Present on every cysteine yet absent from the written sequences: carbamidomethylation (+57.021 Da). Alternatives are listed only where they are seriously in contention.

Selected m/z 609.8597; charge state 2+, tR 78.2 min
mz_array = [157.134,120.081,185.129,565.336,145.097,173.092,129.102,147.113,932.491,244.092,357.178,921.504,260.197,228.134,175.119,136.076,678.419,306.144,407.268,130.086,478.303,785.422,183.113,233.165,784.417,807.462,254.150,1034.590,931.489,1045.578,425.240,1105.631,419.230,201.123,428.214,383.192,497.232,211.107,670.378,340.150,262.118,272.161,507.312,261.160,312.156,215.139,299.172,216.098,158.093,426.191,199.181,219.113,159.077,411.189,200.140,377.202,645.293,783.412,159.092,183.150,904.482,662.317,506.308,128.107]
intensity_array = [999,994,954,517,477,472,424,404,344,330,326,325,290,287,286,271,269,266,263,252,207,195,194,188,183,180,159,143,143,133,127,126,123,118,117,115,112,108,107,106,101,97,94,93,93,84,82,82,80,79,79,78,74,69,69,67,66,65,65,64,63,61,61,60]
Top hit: IALNEISAFLK, high
PTMs: none
Calculated mass: 1217.7020 Da
Precursor error: +2.4 ppm
Matched intensity: 68%
Bonds covered: 10 of 10
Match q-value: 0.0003
Organism: Treponema denticola
Measured neutral mass: 1217.705 Da
Stretches of unproven order: none
Ion assignments:
Imm-F: 120.081
y1-H2O: 129.102
y1-NH3: 130.086
y1: 147.113
a2: 157.134
int(SA): 159.077
int(IS-H2O): 183.113
b2: 185.129
int(LN-CO): 200.140
int(IS): 201.123
int(NE-CO): 216.098
int(AF): 219.113
int(LN): 228.134
int(FL-CO): 233.165
int(NE): 244.092
int(ISA-H2O): 254.150
y2: 260.197
int(FL): 261.160
int(ISA): 272.161
int(ALN): 299.172
int(SAF): 306.144
int(LNE): 357.178
y3: 407.268
int(ISAF): 419.230
int(ALNE): 428.214
y4: 478.303
y5: 565.336
y6: 678.419
y7: 807.462
y8-NH3: 904.482
y8: 921.504
y9: 1034.590
y10: 1105.631

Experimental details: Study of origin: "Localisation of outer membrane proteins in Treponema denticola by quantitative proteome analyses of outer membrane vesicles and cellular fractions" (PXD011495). The origin of the sample is Treponema denticola ATCC 35405. Conditions of this sample: strain: ATCC 35405. The peptides come from proteins digested with trypsin. Peptides were fragmented with HCD and the spectra were recorded on Q Exactive.